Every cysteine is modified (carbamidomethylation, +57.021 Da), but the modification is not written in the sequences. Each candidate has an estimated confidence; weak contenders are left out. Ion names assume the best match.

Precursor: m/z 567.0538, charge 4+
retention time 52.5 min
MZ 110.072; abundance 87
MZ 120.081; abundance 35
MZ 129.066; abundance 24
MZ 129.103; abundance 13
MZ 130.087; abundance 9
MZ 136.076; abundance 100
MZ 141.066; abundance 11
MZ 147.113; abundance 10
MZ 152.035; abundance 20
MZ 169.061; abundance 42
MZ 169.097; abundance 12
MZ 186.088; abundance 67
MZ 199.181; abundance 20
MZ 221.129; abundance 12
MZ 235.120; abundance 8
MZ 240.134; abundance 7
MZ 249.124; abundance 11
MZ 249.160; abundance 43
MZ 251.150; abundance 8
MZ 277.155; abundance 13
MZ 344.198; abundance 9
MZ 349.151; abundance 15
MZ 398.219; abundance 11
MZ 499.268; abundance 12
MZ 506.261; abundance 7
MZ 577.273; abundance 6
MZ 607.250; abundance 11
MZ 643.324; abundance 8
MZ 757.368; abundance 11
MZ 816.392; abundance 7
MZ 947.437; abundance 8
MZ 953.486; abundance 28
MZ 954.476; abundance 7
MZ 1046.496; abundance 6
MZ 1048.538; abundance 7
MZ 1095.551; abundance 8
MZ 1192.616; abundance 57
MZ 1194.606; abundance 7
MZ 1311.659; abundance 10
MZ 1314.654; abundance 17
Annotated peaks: immonium H (110.072), immonium F (120.081), y1-H2O (129.103), y1-NH3 (130.087), immonium Y (136.076), y1 (147.113), b2-NH3 (169.061), int. PA (169.097), b2 (186.088), int. TF-CO (221.129), int. HP (235.120), int. PAA (240.134), int. TF (249.124), int. YL-CO (249.160), int. IH (251.150), int. YL (277.155), b3 (349.151), int. FIH (398.219), int. TFIH (499.268), y4 (506.261), int. PVNHE (577.273), y5 (643.324), y6 (757.368), y8 (953.486), y11 (1192.616), y12-H2O (1311.659)
Match: GQYLITFIHPAAPVNHEMVK (prob. 90%)
Mods: none
Precursor error: +3.7 ppm
Explained intensity: 80%
Bond coverage: 8 of 19
Order not fixed by the main ion series: G1-Q2, L4-H9, P10-A12, P13-V14, E17-V19

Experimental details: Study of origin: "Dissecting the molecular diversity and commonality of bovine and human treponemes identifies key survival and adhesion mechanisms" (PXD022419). Experimental condition: organism: Treponema pedis; material: cell pellet. The protein sample was treated with trypsin for digestion. Measurements were performed with Q Exactive as the instrument.